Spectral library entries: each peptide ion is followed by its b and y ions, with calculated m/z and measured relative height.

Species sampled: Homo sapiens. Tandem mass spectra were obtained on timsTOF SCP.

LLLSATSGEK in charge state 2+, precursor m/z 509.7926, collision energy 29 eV
227.175	907	b2
333.177	689	y3
340.259	299	b3
420.209	344	y4
427.292	337	b4
498.329	318	b5
521.257	586	y5
592.294	482	y6
679.326	517	y7
686.408	352	b7
792.410	999	y8
872.472	280	b9
905.494	417	y9

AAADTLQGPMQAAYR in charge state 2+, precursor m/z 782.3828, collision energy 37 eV
430.193	933	b5
480.257	698	y4
543.277	999	b6
608.315	659	y5
671.336	839	b7
836.408	443	y7
1021.488	481	y9
1134.572	471	y10

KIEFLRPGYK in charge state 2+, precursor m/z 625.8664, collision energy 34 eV
242.186	999	b2
464.250	820	y4
620.352	731	y5
631.381	205	b5
733.436	749	y6
787.482	473	b6
880.504	437	y7
1009.547	624	y8
1104.620	80	b9
1122.631	616	y9

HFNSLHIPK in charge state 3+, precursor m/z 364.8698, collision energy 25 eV
244.166	740	y2
247.658	899	y4(2+)
285.135	439	b2
357.250	639	y3
368.680	668	b6(2+)
399.178	683	b3
486.210	999	b4
599.294	704	b5
607.393	625	y5
694.425	518	y6
736.353	309	b6

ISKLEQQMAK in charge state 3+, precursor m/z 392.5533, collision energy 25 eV
329.218	999	b3
349.190	539	y3
477.249	153	y4
479.755	586	b8(2+)
488.268	819	y8(2+)
531.784	846	y9(2+)
605.308	353	y5
699.404	486	b6
734.350	566	y6
847.434	320	y7
1029.540	60	b9

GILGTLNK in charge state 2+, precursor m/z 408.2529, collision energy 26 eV
261.156	447	y2
374.240	594	y3
442.266	899	b5
475.287	435	y4
532.309	946	y5
645.393	999	y6

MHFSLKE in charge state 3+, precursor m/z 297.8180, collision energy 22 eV
269.107	877	b2
276.155	848	y2
389.239	744	y3
416.175	858	b3
476.271	999	y4
503.207	971	b4

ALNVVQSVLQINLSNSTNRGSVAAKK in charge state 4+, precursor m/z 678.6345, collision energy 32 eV
275.208	158	y2
299.171	378	b3
398.240	918	b4
497.308	345	b5
559.817	134	y11(2+)
616.839	532	y12(2+)
625.367	325	b6
660.355	292	y13(2+)
712.399	374	b7
716.897	767	y14(2+)
773.918	999	y15(2+)
811.467	227	b8
830.460	341	y16(2+)
894.490	410	y17(2+)
924.551	142	b9
951.032	292	y18(2+)
1044.082	382	y20(2+)
1052.610	467	b10
1108.111	309	y21(2+)

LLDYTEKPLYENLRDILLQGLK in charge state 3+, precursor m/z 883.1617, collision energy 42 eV
317.218	969	y3
342.202	270	b3
505.266	496	b4
528.332	623	y9(2+)
558.361	849	y5
641.896	796	y11(2+)
671.445	503	y6
735.356	68	b6
893.017	999	y15(2+)
957.065	751	y16(2+)
1021.586	360	y17(2+)
1072.110	661	y18(2+)
1211.155	541	y20(2+)
1251.186	518	b21(2+)
1267.697	886	y21(2+)

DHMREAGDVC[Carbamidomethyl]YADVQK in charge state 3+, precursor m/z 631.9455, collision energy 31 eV
275.171	217	y2
335.142	685	b5(2+)
370.661	767	b6(2+)
399.172	584	b7(2+)
442.203	459	y7(2+)
456.685	719	b8(2+)
489.267	381	y4
506.219	550	b9(2+)
560.304	999	y5
586.235	526	b10(2+)
667.766	719	b11(2+)
703.285	454	b12(2+)
723.367	478	y6
755.851	666	y13(2+)
760.798	685	b13(2+)
797.336	734	b7
821.372	439	y14(2+)
883.398	439	y7
912.363	531	b8
982.466	222	y8
1011.431	106	b9
1171.462	430	b10

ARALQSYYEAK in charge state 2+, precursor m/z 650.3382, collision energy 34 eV
218.150	999	y2
347.193	470	y3
510.256	613	y4
540.325	940	b5
627.357	932	b6
673.319	898	y5
760.351	369	y6
790.421	613	b7
888.410	395	y7
953.484	621	b8
1072.531	84	y9
1082.526	445	b9
1153.564	411	b10

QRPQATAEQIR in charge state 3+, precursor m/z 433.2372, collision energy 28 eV
285.167	294	b2
288.203	202	y2
308.674	252	y5(2+)
341.685	361	b6(2+)
382.220	607	b3
416.262	492	y3
507.272	200	y9(2+)
510.278	916	b4
545.304	631	y4
581.315	344	b5
585.323	261	y10(2+)
616.341	999	y5
682.363	290	b6
717.389	496	y6
753.400	165	b7
788.426	266	y7
882.443	159	b8
916.485	102	y8
1013.537	78	y9

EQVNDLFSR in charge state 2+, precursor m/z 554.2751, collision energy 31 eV
258.108	586	b2
262.151	406	y2
409.219	877	y3
522.303	348	y4
586.247	728	b5
637.330	438	y5
699.331	870	b6
751.373	999	y6
850.442	393	y7